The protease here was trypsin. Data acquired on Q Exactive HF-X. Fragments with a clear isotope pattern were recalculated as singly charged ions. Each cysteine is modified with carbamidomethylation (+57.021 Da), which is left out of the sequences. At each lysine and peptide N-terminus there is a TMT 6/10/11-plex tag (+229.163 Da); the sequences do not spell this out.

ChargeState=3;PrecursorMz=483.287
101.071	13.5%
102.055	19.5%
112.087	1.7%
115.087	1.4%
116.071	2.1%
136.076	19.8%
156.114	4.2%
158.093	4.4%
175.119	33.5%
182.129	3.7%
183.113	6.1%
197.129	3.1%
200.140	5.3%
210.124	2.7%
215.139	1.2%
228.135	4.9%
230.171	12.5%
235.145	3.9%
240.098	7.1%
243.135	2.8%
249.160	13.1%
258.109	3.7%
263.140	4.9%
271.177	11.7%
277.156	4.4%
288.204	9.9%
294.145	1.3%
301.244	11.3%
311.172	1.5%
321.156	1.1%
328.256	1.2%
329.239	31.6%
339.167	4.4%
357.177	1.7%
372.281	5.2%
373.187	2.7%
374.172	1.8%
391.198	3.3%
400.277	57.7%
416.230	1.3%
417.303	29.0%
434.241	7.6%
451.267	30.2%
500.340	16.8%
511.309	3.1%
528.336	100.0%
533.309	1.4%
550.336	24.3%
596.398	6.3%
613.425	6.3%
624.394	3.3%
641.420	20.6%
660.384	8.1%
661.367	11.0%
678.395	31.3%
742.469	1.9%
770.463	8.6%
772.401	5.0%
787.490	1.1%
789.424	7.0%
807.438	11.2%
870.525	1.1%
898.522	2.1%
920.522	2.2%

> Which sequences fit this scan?
1. VAQLEQVYIR, 99%

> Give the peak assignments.
b3 at 528.336; b2 at 400.277; y1 at 175.119; b1 at 329.239; y5 at 678.395; y3 at 451.267; y4 at 550.336; b4 at 641.420; imm. Y at 136.076; imm. E at 102.055; a3 at 500.340; imm. Q at 101.071; int YI-CO at 249.160; intact tag at 230.171; y2-NH3 at 271.177; a1 at 301.244; y6 at 807.438; y5-NH3 at 661.367; y2 at 288.204; b5 at 770.463; y3-NH3 at 434.241; int EQ-H2O at 240.098; y6-H2O at 789.424; a4 at 613.425; int QV-CO at 200.140; a2 at 372.281; int VY at 263.140; int QV at 228.135; int EQV-H2O at 339.167; int YI at 277.156; y1-NH3 at 158.093; int VY-CO at 235.145; int EQ at 258.109; int QVY at 391.198; b4-NH3 at 624.394; b3-NH3 at 511.309; int LE at 243.135; y7 at 920.522; b6 at 898.522; a5 at 742.469; imm. R-NH3 at 112.087; int EQV at 357.177; y4-NH3 at 533.309; int LE-CO at 215.139; a6 at 870.525